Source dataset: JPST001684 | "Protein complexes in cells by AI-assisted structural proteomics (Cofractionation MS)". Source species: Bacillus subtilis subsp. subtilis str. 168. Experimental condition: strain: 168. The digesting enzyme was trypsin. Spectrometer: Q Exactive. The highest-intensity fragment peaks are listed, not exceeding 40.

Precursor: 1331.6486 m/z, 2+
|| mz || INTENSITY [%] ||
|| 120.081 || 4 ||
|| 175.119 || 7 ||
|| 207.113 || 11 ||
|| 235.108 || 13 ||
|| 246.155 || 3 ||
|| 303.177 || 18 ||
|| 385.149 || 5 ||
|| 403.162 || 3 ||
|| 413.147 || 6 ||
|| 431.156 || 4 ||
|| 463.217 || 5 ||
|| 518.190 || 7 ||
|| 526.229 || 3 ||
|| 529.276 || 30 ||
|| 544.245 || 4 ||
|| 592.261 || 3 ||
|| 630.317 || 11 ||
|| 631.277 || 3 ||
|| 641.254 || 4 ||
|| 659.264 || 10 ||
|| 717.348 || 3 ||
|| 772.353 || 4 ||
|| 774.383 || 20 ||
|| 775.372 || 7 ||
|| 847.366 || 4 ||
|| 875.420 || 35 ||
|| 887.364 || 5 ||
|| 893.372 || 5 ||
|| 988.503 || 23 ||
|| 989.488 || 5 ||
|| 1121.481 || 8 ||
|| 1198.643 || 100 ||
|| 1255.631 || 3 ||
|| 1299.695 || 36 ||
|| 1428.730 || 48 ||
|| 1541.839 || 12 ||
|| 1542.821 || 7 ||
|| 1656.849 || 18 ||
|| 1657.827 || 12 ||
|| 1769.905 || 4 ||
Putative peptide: SFLDEN(-nh3)GFLDIETPILTGSTPEGAR
Probability: 70%
Other candidates: none of these - 30%
Annotation:
immonium F: 120.081
y1: 175.119
a2: 207.113
b2: 235.108
y2: 246.155
y3: 303.177
int. EN(-nh3)GF: 431.156
b4: 463.217
y5: 529.276
b5: 592.261
y6: 630.317
y7: 717.348
y8: 774.383
y9: 875.420
b8: 893.372
y10: 988.503
b10: 1121.481
y12: 1198.643
y13: 1299.695
y14: 1428.730
y15: 1541.839
y16: 1656.849
y17: 1769.905